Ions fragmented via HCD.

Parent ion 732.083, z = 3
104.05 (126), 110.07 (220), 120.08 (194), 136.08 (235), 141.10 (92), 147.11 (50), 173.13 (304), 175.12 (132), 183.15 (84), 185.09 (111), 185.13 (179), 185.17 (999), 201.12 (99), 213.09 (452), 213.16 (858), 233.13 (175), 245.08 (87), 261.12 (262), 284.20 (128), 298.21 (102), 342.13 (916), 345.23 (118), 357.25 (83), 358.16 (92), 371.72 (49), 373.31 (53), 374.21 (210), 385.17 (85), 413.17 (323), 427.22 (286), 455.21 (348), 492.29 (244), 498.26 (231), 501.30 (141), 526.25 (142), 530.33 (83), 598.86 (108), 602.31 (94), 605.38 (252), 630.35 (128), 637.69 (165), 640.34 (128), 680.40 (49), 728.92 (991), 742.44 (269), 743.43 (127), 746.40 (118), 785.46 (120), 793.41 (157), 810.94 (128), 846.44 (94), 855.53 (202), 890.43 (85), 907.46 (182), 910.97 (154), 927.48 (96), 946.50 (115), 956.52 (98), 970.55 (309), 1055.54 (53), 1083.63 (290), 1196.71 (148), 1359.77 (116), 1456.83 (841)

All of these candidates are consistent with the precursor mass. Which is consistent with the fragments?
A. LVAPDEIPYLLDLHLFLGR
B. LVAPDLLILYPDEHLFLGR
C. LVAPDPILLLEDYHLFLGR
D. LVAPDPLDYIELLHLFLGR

Answer: A

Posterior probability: 99%
Labelled peaks:
110.07 → imm(H)
120.08 → imm(F)
136.08 → imm(Y)
175.12 → y1
185.09 → int. PD-CO
185.17 → a2
213.09 → int. PD
213.16 → b2
233.13 → int. PY-CO
245.08 → int. DE
261.12 → int. PY
284.20 → b3
342.13 → int. PDE
345.23 → y3
358.16 → int. DEI
371.72 → y6^2
374.21 → int. IPY
413.17 → int. APDE
455.21 → int. PDEI
492.29 → y4
598.86 → y10^2
605.38 → y5
637.69 → y16^3
680.40 → y11^2
728.92 → y12^2
742.44 → y6
785.46 → y13^2
855.53 → y7
970.55 → y8
1083.63 → y9
1196.71 → y10
1359.77 → y11
1456.83 → y12